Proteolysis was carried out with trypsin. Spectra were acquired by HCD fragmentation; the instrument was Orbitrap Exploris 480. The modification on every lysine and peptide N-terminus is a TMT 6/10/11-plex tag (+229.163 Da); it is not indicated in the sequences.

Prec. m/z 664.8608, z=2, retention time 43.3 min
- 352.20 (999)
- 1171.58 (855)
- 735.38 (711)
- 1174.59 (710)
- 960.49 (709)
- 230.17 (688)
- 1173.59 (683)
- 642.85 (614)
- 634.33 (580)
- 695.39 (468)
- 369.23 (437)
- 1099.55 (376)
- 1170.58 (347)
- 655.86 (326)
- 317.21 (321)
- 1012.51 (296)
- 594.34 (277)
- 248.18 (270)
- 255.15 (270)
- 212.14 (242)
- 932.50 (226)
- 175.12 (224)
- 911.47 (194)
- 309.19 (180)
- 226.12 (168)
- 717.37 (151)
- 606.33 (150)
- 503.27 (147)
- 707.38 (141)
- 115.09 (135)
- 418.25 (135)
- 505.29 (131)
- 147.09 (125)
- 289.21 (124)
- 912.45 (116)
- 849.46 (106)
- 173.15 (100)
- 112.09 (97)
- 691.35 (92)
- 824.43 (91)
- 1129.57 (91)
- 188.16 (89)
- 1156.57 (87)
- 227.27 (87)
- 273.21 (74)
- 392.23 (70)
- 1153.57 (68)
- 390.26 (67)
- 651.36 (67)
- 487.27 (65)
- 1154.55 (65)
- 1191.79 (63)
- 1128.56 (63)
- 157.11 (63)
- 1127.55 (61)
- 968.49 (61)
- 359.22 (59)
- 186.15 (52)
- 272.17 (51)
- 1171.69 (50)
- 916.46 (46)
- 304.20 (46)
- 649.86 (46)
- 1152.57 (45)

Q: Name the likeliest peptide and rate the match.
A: STSETPQPPR
Confidence: 0.99

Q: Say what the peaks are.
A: 175.12: y(1), 272.17: y(2), 369.23: y(3), 594.34: y(5), 695.39: y(6), 824.43: y(7), 911.47: y(8), 1012.51: y(9), 317.21: b(1), 418.25: b(2), 505.29: b(3), 634.33: b(4), 735.38: b(5), 960.49: b(7), 157.11: y(1)-H2O, 255.15: y(2)-NH3, 352.20: y(3)-NH3, 487.27: b(3)-H2O, 717.37: b(5)-H2O, 289.21: a(1), 390.26: a(2), 606.33: a(4), 707.38: a(5), 932.50: a(7), 655.86: p-H2O^2, 226.12: internal-PQ, 112.09: immonium R-NH3, 230.17: tag ion